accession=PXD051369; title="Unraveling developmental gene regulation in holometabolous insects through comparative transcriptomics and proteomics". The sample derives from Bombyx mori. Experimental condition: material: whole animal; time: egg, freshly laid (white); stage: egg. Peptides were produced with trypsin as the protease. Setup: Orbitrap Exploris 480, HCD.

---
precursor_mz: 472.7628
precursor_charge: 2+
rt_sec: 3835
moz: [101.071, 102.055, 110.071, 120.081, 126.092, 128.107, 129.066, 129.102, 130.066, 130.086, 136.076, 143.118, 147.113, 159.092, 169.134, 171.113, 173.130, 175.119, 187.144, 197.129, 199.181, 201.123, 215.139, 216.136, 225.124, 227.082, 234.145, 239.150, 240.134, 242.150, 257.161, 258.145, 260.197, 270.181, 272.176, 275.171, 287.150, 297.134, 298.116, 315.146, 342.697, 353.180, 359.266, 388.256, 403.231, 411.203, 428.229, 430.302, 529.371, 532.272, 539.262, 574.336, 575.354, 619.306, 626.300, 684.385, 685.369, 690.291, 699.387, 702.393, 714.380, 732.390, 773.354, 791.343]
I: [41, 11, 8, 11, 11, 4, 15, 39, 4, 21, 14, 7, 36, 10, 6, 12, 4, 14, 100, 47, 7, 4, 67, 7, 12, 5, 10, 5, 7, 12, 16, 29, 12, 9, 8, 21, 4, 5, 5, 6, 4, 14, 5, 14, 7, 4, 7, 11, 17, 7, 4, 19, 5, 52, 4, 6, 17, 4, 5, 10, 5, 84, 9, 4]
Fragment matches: 101.071 -> Q immonium; 102.055 -> a1; 129.102 -> y1-H2O; 130.086 -> y1-NH3; 147.113 -> y1; 159.092 -> W immonium; 215.139 -> a2; 225.124 -> b2-H2O; 257.161 -> y2-H2O; 258.145 -> y2-NH3; 275.171 -> y2; 353.180 -> b3-H2O; 388.256 -> y3; 428.229 -> int(IQW); 539.262 -> b4-H2O; 574.336 -> y4; 685.369 -> y5-NH3; 702.393 -> y5
ID: EIQWIQK - 0.99
Modified residues: none
Theoretical neutral mass: 943.5127 Da
Error: -1.8 ppm
Matched intensity: 39%
Bond coverage: 5 of 6
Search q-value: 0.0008
Protein's organism: Bombyx mori
Measured neutral mass: 943.511 Da
Order not shown by the fragments: E1-I2
Probably co-isolated: SKTEEDTVVAVLK (3+, m/z 473.60): 216.136 -> b2; 260.197 -> y2; 359.266 -> y3; 430.302 -> y4; 529.371 -> y5; 690.291 -> b6; 791.343 -> b7